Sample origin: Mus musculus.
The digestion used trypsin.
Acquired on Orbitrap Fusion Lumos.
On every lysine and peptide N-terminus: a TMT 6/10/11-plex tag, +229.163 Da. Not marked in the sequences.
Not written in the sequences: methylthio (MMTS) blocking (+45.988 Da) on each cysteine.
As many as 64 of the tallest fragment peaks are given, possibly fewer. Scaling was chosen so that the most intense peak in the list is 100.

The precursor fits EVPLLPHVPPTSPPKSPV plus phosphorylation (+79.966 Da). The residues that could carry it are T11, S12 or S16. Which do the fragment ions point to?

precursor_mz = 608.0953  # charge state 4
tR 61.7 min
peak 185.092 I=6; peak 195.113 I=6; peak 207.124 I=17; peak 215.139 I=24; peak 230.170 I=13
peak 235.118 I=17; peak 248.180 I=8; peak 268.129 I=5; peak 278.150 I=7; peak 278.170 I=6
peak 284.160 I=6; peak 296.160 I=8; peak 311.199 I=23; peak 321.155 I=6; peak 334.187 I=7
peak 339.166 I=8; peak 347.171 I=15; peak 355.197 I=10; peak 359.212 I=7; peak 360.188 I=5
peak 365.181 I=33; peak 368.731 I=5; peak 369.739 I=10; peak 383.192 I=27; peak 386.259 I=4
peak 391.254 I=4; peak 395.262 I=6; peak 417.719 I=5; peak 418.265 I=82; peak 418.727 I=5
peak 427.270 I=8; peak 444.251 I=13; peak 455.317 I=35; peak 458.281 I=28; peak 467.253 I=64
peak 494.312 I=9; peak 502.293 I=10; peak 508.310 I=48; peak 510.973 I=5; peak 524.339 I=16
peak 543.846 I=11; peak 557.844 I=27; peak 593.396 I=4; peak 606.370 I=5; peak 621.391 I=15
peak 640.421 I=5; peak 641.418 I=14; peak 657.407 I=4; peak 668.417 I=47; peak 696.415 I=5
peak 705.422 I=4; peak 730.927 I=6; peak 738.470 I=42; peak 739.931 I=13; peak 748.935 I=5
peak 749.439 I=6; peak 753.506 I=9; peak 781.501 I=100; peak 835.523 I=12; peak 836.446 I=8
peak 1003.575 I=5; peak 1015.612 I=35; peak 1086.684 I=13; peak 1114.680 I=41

The modification resides on S16; written in full, EVPLLPHVPPTSPPKS[Phospho]PV. A fit to y5^2+ at 418.727, y6^2+ at 467.253 and y5 at 836.446 is obtained with S16 and not with S12. The ions y5^2+ at 418.727, y6^2+ at 467.253 and y5 at 836.446 fit S16 and not T11.

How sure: 0.99
Annotation:
- 185.092: SP internal
- 195.113: PP internal
- 207.124: PH-CO internal
- 215.139: y2
- 230.170: tag ion
- 235.118: PH internal
- 278.150: PPT-H2O internal
- 284.160: y3-H3PO4
- 296.160: PPT internal
- 334.187: PHV internal
- 359.212: b1
- 369.739: y5-H3PO4^2+
- 383.192: PPTS internal
- 418.265: y6-H3PO4^2+
- 418.727: y5^2+
- 455.317: PK internal
- 458.281: b2
- 467.253: y6^2+
- 508.310: b7^2+
- 557.844: b8^2+
- 606.370: b9^2+
- 640.421: a4
- 641.418: y4-H3PO4
- 657.407: PLLPHV internal
- 668.417: b4
- 696.415: b11-H2O^2+
- 705.422: b11^2+
- 738.470: y5-H3PO4
- 739.931: b12-H2O^2+
- 748.935: b12^2+
- 749.439: b12^2+ isotope
- 753.506: a5
- 781.501: b5
- 835.523: y6-H3PO4
- 836.446: y5
- 1015.612: b7
- 1086.684: a8
- 1114.680: b8